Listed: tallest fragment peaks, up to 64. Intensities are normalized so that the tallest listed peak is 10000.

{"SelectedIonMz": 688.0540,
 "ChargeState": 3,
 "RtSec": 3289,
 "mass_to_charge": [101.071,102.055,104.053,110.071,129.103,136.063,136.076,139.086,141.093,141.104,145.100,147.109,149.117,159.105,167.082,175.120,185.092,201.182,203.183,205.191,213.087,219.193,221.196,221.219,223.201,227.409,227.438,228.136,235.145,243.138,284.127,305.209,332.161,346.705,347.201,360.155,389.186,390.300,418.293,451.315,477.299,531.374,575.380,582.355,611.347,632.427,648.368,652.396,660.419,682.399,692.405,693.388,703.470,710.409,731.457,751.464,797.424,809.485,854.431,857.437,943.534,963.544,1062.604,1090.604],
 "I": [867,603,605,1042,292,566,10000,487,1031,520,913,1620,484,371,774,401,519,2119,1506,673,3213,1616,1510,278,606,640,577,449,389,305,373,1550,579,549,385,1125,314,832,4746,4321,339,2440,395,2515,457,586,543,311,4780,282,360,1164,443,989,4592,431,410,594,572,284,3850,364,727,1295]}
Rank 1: (+304.21)-ILEAPDFYVQMK(+304.21), near certain
Formula: C82[13C]14H152N20[15N]2O25S | Share of listed intensity explained: 67% | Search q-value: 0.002 | Observed mass: 2061.140 Da | Residues whose order the peaks leave open: P5-D6
Fragment annotation:
| m/z | ion |
|---|---|
| 451.315 | y1 |
| 582.355 | y2 |
| 710.409 | y3 |
| 809.485 | y4 |
| 418.293 | b1 |
| 531.374 | b2 |
| 660.419 | b3 |
| 731.457 | b4 |
| 943.534 | b6 |
| 1090.604 | b7 |
| 692.405 | y3-H2O |
| 693.388 | y3-NH3 |
| 347.201 | y3-NH3++ |
| 390.300 | a1 |
| 632.427 | a3 |
| 1062.604 | a7 |
| 185.092 | int(PD-CO) |
| 213.087 | int(PD) |
| 360.155 | int(PDF) |
| 101.071 | imm(Q) |
| 102.055 | imm(E) |
| 104.053 | imm(M) |
| 136.076 | imm(Y) |
| 305.209 | tag ion |

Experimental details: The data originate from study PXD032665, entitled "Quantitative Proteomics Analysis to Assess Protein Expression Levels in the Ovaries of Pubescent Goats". The sample derives from Capra hircus. Conditions of this sample: strain: Anhui white goat; material: ovary; itraq mix: prepubertal and pubertal ovaries. Protease: trypsin. Acquisition instrument: Q Exactive HF.